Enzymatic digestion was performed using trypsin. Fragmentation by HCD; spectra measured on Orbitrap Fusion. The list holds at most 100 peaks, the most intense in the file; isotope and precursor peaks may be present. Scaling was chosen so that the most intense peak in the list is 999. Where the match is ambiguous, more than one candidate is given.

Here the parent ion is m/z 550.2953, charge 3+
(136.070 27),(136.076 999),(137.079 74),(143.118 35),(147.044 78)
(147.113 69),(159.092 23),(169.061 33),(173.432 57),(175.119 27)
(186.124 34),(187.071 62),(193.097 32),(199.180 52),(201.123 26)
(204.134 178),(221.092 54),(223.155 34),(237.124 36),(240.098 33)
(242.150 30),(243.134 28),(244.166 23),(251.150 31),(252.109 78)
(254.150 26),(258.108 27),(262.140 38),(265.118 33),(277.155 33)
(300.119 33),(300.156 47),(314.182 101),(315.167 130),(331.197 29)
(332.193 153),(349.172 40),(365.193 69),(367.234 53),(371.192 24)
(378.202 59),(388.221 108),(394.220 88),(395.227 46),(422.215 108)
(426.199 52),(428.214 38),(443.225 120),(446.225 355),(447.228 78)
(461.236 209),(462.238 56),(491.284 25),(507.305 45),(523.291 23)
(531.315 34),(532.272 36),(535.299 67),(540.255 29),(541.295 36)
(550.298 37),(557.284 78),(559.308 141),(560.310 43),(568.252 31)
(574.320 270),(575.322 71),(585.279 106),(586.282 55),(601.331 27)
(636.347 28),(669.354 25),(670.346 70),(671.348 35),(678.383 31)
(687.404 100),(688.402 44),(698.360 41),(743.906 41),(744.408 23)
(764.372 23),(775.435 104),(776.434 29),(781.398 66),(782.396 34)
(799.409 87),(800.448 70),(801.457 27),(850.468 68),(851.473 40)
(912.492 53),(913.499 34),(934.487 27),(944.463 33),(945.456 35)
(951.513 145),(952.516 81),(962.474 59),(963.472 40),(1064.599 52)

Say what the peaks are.
y1 +K 147.113, y2 +G 204.134, y3 +Q 332.193, y4 +E 461.236, y5 +I 574.320, y6 +L 687.404, y7 +Y 850.468, y8 +T 951.513, y9 +I 1064.599, y10++ +H 601.331, b2 +YG 221.092, b5 +LNH 585.279, b6 +I 698.360, b7 +T 799.409, b8 +Y 962.474, y2-H2O 186.124, y3-H2O 314.182, y3-NH3 315.167, y4-H2O 443.225, y8-NH3 934.487, b5-NH3 568.252, b7-H2O 781.398, b8-H2O 944.463, b8-NH3 945.456, a2 193.097, a5 557.284, precursor+++ 550.298, int. HI-CO 223.155, int. TY-CO 237.124, int. EQ-H2O 240.098, int. IE 243.134, int. HI 251.150, int. NH 252.109, int. EQ 258.108, int. TY 265.118, int. YL 277.155, int. LNH 365.193, int. IEQ 371.192, int. ITY 378.202, int. GLNH 422.215, int. IEQG 428.214, int. ITYL 491.284, imm. Y 136.076, imm. Y 13C 137.079, y4 13C 462.238, y5 13C 575.322, b5 13C 586.282, y6 13C 688.402, b7-H2O 13C 782.396, y7 13C 851.473, y8 13C 952.516, b8 13C 963.472

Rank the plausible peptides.
YGLNHITYLIEQGK (0.99)
Another precursor seems to contribute: EGLLQLPSDK, charge 2, m/z 550.30; its peaks: b2 187.071, y2 262.140, b3 300.156, y3 349.172, y4 446.225, b5 541.295, y5 559.308, y7 800.448